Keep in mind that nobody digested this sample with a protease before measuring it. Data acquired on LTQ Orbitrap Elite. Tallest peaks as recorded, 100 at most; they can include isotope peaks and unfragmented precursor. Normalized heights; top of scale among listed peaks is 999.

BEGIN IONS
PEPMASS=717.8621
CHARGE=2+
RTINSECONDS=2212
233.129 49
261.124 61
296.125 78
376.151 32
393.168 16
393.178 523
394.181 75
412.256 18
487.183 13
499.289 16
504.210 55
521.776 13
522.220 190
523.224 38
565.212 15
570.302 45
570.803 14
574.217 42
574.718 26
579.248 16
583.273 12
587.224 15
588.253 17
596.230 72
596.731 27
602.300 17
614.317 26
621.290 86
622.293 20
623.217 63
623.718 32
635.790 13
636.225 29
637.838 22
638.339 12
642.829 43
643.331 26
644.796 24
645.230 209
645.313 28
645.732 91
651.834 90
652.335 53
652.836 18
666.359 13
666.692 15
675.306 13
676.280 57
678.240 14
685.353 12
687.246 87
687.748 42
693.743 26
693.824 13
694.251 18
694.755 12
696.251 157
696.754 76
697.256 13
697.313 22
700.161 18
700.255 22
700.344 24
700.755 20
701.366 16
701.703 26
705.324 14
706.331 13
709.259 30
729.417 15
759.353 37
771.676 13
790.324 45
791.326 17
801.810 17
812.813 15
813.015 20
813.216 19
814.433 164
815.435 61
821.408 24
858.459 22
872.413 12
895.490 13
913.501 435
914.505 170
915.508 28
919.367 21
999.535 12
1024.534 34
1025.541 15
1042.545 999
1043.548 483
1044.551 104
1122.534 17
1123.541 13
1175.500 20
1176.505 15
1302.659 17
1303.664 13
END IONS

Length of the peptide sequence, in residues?
A total of 13 residues.

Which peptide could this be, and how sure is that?
SPKVSDTVVEPYN 99%

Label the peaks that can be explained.
int PY-CO at 233.13, int PY at 261.12, y2 at 296.13, y3-NH3 at 376.15, y3 at 393.18, y3 isotope at 394.18, b4 at 412.26, b5 at 499.29, y4-H2O at 504.21, b10^2 at 521.78, y4 at 522.22, y4 isotope at 523.22, b11^2 at 570.30, b11^2 isotope at 570.80, b6 at 614.32, y5 at 621.29, y5 isotope at 622.29, b12-H2O^2 at 642.83, b12-H2O^2 isotope at 643.33, b12^2 at 651.83, b12^2 isotope at 652.34, b12^2 2nd isotope at 652.84, b8 at 814.43, b8 isotope at 815.44, y7 at 821.41, b9-H2O at 895.49, b9 at 913.50, b9 isotope at 914.51, b9 2nd isotope at 915.51, b10-H2O at 1024.53, b10-H2O isotope at 1025.54, b10 at 1042.55, b10 isotope at 1043.55, b10 2nd isotope at 1044.55, y10 at 1122.53, y10 isotope at 1123.54, b12 at 1302.66, b12 isotope at 1303.66

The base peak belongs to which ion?
For m/z 1042.545, the assignment is b10: the first 10 residues (SPKVSDTVVE), charge 1+.

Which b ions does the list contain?
b4, b5, b6, b8, b9, b10, b11 and b12.

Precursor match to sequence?
Using the theoretical m/z of 717.8592, one obtains an error of +4.1 ppm.